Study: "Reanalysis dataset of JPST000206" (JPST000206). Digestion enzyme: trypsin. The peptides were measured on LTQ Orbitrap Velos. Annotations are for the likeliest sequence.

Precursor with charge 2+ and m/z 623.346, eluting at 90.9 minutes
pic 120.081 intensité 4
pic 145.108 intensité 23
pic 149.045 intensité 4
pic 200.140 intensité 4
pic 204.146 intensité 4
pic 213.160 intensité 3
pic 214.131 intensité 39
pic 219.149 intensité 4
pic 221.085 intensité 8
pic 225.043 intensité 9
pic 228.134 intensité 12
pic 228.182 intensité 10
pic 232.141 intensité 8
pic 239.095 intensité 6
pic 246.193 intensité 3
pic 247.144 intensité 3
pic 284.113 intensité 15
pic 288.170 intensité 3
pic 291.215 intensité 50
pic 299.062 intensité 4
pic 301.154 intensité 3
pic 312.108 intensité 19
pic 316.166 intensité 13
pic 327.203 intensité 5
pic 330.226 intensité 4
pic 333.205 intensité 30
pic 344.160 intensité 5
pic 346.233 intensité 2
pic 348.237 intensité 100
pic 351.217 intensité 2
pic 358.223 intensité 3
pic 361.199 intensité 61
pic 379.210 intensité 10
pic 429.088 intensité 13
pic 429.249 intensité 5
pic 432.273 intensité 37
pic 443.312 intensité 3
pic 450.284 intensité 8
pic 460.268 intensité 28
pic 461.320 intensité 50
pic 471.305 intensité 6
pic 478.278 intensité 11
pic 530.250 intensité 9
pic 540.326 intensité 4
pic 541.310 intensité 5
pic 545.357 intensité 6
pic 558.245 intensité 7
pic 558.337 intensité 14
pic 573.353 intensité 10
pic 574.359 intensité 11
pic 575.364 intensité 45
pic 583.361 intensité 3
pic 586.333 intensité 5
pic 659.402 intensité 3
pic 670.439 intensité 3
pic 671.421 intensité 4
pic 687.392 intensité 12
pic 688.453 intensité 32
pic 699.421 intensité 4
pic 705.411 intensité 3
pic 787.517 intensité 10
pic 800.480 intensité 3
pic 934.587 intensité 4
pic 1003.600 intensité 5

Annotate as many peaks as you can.
m/z 291.215: y1 +K(itraq4)
m/z 348.237: y2 +G
m/z 461.320: y3 +L
m/z 575.364: y4 +N
m/z 688.453: y5 +L
m/z 787.517: y6 +V
m/z 934.587: y7 +F
m/z 312.108: b1 +(itraq4)-S(ph)
m/z 558.245: b3 +FV
m/z 330.226: y2-H2O
m/z 443.312: y3-H2O
m/z 558.337: y4-NH3
m/z 671.421: y5-NH3
m/z 361.199: b2-H3PO4
m/z 460.268: b3-H3PO4
m/z 573.353: b4-H3PO4
m/z 687.392: b5-H3PO4
m/z 800.480: b6-H3PO4
m/z 284.113: a1
m/z 530.250: a3
m/z 574.359: parent-H3PO4²⁺
m/z 200.140: internal LN-CO
m/z 213.160: internal VL
m/z 219.149: internal FV-CO
m/z 228.134: internal LN
m/z 247.144: internal FV
m/z 327.203: internal VLN
m/z 120.081: imm. F
m/z 145.108: cleaved tag

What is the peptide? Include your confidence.
(itraq4)-S(ph)FVLNLGK(itraq4)
Match confidence: 0.99

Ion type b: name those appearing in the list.
b1 and b3.